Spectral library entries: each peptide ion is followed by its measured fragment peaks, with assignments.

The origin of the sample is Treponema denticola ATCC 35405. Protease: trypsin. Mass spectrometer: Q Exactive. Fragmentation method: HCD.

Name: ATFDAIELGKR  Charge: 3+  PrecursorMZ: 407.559
```text
120.081 : 999 immonium F
127.087 : 62
129.103 : 491
130.087 : 236
136.076 : 200
143.118 : 141
145.097 : 188 a2
147.113 : 314
155.082 : 68 b2-18
157.134 : 120
158.093 : 73 y1-17
159.077 : 129
169.171 : 71
171.113 : 44
173.093 : 90 b2
175.119 : 469 y1
183.113 : 40
183.149 : 44
185.129 : 89
185.165 : 47
186.124 : 69
187.071 : 44
187.108 : 58
197.165 : 637
200.140 : 64
211.144 : 65
215.103 : 41
215.138 : 82
217.080 : 134
217.102 : 65
221.129 : 182
225.160 : 94
231.113 : 49
233.129 : 66
233.165 : 71
235.108 : 191
243.135 : 44
258.145 : 57
260.197 : 116
263.103 : 248
274.187 : 70
280.166 : 42
292.680 : 52 y5-18(2+)
298.178 : 52
331.125 : 260
334.141 : 101 internal FDA
343.208 : 56 y3-17
360.236 : 151 y3
364.150 : 49 internal TFD
374.239 : 100
387.272 : 103
456.291 : 42 y4-17
458.309 : 180
473.321 : 265 y4
515.331 : 44
543.350 : 87
584.355 : 60 y5-18
590.315 : 300
601.403 : 68
602.363 : 366 y5
643.393 : 83
715.448 : 141 y6
786.484 : 187 y7
901.511 : 146 y8
```
Confidence: confident, 99%

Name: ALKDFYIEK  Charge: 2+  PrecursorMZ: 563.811
```text
120.081 : 217 immonium F
129.102 : 999 y1-18
130.086 : 270 y1-17
136.076 : 274 immonium Y
141.102 : 99
147.113 : 330 y1
157.098 : 40
157.134 : 349 a2
158.093 : 38
159.092 : 55
166.062 : 36
169.097 : 77
175.119 : 87
185.092 : 28
185.129 : 50 b2
199.108 : 29
201.124 : 26
204.135 : 38
226.119 : 60
227.102 : 59
235.107 : 54 internal DF-28
240.135 : 78
242.186 : 51 internal LK
243.134 : 36 internal IE
244.129 : 77 internal KD
246.182 : 99
247.144 : 28
249.160 : 41 internal YI-28
251.151 : 82
256.093 : 42
258.145 : 186 y2-18
263.103 : 120 internal DF
276.156 : 118 y2
277.155 : 31 internal YI
283.144 : 38 internal FY-28
300.119 : 104
311.140 : 76 internal FY
318.182 : 92
322.188 : 69
326.174 : 32
333.191 : 27
357.213 : 44 internal LKD
367.197 : 37
381.145 : 26
389.241 : 87 y3
391.199 : 26 internal KDF
426.166 : 180 internal DFY
428.252 : 42 b4
463.237 : 35 y7-17(2+)
471.751 : 30 y7(2+)
472.278 : 87
499.289 : 45
526.269 : 31
552.304 : 56 y4
554.261 : 55 internal KDFY
600.371 : 30
639.350 : 47
663.312 : 85
667.345 : 48
699.373 : 71 y5
738.386 : 40 b6
796.387 : 31 y6-18
814.400 : 143 y6
942.494 : 84 y7
```
Confidence: confident, 99%

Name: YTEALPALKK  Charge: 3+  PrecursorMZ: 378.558
```text
120.081 : 235
129.102 : 740 y1-18
130.086 : 137 y1-17
136.076 : 999 immonium Y
136.085 : 19
140.071 : 56
141.102 : 99 internal PA-28
145.076 : 27
146.059 : 22
147.044 : 12
147.113 : 174 y1
155.082 : 28
157.133 : 58 internal AL-28
158.093 : 23
168.066 : 27
169.097 : 302 internal PA
173.092 : 72 internal EA-28
173.129 : 12
175.086 : 24
175.119 : 51
183.076 : 41 internal EA-18
183.149 : 68
185.092 : 26
185.128 : 28 internal AL
192.102 : 267
197.129 : 13
201.087 : 102 internal EA
202.087 : 39
203.103 : 196 internal TE-28
213.087 : 33 internal TE-18
230.081 : 52
231.098 : 217 internal TE
237.123 : 143 a2
241.082 : 36
242.186 : 152 internal LK
247.108 : 161 b2-18
257.196 : 45 y2-18
258.108 : 25
258.180 : 22 y2-17
260.196 : 24
265.119 : 81 b2
269.689 : 25
275.208 : 175 y2
278.695 : 107 y5(2+)
282.181 : 210 internal ALP
284.124 : 35 internal TEA-18
288.203 : 30
302.134 : 163 internal TEA
312.117 : 14
353.218 : 27 internal ALPA
376.151 : 105 b3-18
388.292 : 84 y3
394.161 : 43 b3
410.277 : 80 internal PALK
428.286 : 51
447.188 : 35 b4-18
459.329 : 111 y4
465.196 : 25 b4
538.370 : 15
545.302 : 61
556.382 : 270 y5
658.388 : 46
669.464 : 28 y6
740.503 : 27 y7
```
Confidence: confident, 99%